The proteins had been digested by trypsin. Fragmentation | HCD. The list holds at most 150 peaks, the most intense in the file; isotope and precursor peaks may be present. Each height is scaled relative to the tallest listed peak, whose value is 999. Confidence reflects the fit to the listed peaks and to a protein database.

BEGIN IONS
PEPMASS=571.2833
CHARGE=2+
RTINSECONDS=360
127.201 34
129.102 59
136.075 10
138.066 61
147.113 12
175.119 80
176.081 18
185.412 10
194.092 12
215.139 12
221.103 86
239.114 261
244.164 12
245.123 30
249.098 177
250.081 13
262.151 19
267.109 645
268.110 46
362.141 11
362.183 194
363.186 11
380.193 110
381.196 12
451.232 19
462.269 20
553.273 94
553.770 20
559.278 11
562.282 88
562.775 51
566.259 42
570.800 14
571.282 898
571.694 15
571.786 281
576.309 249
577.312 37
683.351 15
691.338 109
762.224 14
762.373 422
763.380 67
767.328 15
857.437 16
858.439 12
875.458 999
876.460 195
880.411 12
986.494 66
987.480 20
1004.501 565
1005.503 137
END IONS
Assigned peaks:
mz,ion
875.458,y_8
571.282,precursor²⁺
267.109,b_2
1004.501,y_9
762.373,y_7
571.786,precursor²⁺ M+1
239.114,a_2
576.309,y_5
876.460,y_8 M+1
362.183,b_3-H2O
249.098,b_2-H2O
1005.503,y_9 M+1
380.193,b_3
691.338,y_6
562.282,precursor-H2O²⁺
175.119,y_1
763.380,y_7 M+1
986.494,y_9-H2O
562.775,precursor-NH3²⁺
268.110,b_2 M+1
566.259,b_5
577.312,y_5 M+1
245.123,y_2-NH3
987.480,y_9-NH3
462.269,y_4
262.151,y_2
451.232,b_4
767.328,b_7
880.411,b_8
381.196,b_3 M+1
363.186,b_3-H2O M+1
559.278,y_5-NH3
Peptide candidates:
#1 HEIADNSISR (99%)
Error: -0.3 ppm | Intensity explained: 91% | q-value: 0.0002 | Observed mass: 1140.552 Da | Order taken from the database: none